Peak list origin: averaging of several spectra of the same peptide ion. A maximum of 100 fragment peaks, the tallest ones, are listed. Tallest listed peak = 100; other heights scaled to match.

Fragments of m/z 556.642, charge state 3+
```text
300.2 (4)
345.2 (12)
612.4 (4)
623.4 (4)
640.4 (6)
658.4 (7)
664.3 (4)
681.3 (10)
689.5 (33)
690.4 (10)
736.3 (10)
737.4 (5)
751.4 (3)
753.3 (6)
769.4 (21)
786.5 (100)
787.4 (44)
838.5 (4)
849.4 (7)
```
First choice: LLNENNALPPLANFK
Certainty: 90%
Intensity explained: 80% | Species: Escherichia coli
Peak labels: 786.5 (y7); 787.4 (y7 iso1); 689.5 (y6); 769.4 (b7); 345.2 (y6^2); 690.4 (y6 iso1); 681.3 (b6-NH3); 664.3 (y12^2); 751.4 (b7-H2O)

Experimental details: The material is from Escherichia coli. Fragmentation technique: HCD. Fragments were measured at unit resolution, so match them within 0.5 m/z.